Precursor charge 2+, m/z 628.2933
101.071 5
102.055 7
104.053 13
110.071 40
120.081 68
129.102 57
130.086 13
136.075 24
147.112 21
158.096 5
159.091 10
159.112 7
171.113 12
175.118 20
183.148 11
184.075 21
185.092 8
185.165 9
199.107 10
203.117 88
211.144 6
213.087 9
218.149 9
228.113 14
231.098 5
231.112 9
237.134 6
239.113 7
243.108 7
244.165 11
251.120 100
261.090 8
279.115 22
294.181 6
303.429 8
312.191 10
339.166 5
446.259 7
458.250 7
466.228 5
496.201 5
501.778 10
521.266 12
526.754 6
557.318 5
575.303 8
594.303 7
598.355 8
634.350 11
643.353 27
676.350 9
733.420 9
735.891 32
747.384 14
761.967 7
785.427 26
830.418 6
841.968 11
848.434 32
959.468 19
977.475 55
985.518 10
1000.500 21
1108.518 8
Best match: FMETATES[Formyl]LAK
Confidence in the match: 85%
Alternative assignments: none
Modifications: formylation on S8
Calculated mass: 1254.5802 Da
Error: -6.5 ppm
Backbone bonds with an ion: 9 of 10
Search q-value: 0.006
Peak labels: 102.055 Imm-E, 104.053 Imm-M, 120.081 Imm-F, 129.102 y1-H2O, 130.086 y1-NH3, 147.112 y1, 218.149 y2, 251.120 a2, 279.115 b2, 446.259 y4, 575.303 y5, 676.350 y6, 747.384 y7, 830.418 y8-H2O, 848.434 y8, 959.468 y9-H2O, 977.475 y9, 1108.518 y10

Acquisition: Protein digestion was performed with trypsin. Analysis was carried out on Q Exactive HF-X.